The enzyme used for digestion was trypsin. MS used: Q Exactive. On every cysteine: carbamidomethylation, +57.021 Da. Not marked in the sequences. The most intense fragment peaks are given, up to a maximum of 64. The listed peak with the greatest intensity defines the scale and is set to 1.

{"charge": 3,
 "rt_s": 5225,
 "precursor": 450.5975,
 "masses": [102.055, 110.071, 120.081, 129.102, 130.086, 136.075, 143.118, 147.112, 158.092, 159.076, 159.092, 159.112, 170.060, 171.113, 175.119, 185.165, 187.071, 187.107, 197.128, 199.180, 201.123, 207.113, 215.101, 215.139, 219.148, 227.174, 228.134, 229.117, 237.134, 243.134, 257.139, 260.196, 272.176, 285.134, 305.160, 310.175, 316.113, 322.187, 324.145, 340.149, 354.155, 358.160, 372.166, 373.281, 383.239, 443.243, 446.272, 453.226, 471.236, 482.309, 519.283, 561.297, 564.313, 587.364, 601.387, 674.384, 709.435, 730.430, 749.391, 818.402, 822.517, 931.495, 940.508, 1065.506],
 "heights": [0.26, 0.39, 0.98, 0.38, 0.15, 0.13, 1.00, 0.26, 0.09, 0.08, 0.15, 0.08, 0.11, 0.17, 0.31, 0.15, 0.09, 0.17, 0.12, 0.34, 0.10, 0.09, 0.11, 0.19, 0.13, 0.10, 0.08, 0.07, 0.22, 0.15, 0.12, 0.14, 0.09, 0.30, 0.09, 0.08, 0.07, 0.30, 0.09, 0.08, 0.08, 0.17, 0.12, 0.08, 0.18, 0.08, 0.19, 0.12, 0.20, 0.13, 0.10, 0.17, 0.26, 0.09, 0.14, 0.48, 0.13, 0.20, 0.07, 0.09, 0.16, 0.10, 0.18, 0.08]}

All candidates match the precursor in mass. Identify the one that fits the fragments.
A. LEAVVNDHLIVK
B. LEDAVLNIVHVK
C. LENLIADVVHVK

B (LEDAVLNIVHVK). Count the b and y ions that match: 2 for A, 7 for B and 4 for C.

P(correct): 99%
Peak assignments: {"102.055": "imm. E", "110.071": "imm. H", "129.102": "y1-H2O", "130.086": "y1-NH3", "147.112": "y1", "215.139": "a2", "243.134": "b2", "340.149": "b3-H2O", "358.160": "b3", "383.239": "y3", "482.309": "y4", "709.435": "y6", "822.517": "y7"}